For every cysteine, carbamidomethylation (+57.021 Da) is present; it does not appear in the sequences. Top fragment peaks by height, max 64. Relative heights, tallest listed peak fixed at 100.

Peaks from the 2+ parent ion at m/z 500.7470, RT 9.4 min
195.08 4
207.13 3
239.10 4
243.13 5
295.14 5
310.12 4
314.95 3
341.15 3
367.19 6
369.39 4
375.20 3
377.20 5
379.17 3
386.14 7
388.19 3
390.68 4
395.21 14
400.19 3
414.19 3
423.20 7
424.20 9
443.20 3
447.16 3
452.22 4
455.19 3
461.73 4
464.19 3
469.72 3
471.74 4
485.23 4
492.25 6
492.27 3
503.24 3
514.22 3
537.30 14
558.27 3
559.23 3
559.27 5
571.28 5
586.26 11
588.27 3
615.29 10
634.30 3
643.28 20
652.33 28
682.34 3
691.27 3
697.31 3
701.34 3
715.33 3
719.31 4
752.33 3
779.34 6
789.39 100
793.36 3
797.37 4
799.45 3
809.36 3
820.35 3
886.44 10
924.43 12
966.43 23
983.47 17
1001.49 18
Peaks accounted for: 195.08 = b2-NH3, 310.12 = internal HDG, 367.19 = y3, 390.68 = b7-NH3 2+, 423.20 = internal HDGL, 447.16 = b4-NH3, 464.19 = b4, 537.30 = y5, 634.30 = b6, 652.33 = y6, 779.34 = b7-H2O, 789.39 = y7, 797.37 = b7, 886.44 = y8
Proposed peptide: NPHDGLYGK (confidence 0.99)
Formula: C44H65N13O14
Matched intensity: 41%
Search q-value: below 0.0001
From protein: Outer membrane protein assembly factor BamA (bamA, Q57CY5)
Protein's organism: Brucella abortus
Observed mass: 999.479 Da
Order not fixed by the main ion series: G5-L6, G8-K9

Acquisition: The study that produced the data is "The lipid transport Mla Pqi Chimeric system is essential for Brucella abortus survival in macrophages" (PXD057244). Sample organism: Brucella abortus. Cells lysed with DDM buffer and sonicated; avidin blocking; MpcA-StrepTag affinity purification on MagStrep XT beads; FASP tryptic digestion; LC-MS/MS on a timsTOF Pro. Conditions of this sample: material: cell lysate; extract: Strep-tag affinity pull-down of MpcA (MagStrep XT beads). Digestion was done with trypsin. Source instrument: timsTOF Pro.